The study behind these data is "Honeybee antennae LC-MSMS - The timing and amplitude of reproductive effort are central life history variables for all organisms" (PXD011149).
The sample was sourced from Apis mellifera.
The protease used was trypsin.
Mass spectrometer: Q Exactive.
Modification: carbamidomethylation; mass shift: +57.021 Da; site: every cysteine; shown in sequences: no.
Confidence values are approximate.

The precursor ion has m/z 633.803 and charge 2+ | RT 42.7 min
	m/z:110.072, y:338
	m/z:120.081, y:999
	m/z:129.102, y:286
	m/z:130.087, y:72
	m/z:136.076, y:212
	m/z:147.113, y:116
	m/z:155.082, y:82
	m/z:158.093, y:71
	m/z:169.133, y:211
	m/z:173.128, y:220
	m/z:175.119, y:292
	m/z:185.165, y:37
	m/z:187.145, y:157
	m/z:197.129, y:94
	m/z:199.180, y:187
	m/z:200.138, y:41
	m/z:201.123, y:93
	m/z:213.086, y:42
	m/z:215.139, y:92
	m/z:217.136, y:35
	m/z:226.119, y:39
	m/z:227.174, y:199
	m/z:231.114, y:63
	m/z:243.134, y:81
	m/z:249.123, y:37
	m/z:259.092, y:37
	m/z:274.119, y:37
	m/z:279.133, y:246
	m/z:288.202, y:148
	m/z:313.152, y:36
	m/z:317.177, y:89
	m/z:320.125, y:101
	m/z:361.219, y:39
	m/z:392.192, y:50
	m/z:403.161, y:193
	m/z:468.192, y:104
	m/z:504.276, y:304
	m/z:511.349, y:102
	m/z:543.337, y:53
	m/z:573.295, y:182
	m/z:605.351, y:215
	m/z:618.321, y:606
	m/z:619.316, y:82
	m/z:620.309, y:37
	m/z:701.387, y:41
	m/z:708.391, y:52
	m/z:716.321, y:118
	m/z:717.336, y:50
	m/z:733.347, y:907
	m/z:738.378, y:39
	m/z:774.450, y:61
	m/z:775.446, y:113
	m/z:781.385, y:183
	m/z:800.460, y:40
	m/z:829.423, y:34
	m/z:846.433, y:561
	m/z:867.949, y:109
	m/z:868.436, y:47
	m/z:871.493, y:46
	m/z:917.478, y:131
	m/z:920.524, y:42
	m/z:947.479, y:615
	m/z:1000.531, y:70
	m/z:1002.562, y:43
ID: DGFTINDSELR (almost certain)
Modifications: none
Elemental formula: C53H83N15O21
Intensity explained: 48%
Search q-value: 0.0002
Protein: NSFL1 cofactor p47 isoform X1 (409547, A0A7M7GSJ8)
Organism: Apis mellifera
Measured neutral mass: 1265.591 Da
Peak identities:
| m/z | ion |
|---|---|
| 175.12 | y(1) |
| 288.20 | y(2) |
| 504.28 | y(4) |
| 733.35 | y(6) |
| 846.43 | y(7) |
| 947.48 | y(8) |
| 320.13 | b(3) |
| 158.09 | y(1)-NH3 |
| 716.32 | y(6)-NH3 |
| 403.16 | b(4)-H2O |
| 187.15 | TI-CO internal |
| 197.13 | TI-H2O internal |
| 215.14 | TI internal |
| 231.11 | FT-H2O internal |
| 243.13 | EL internal |
| 249.12 | FT internal |
| 120.08 | Imm-F |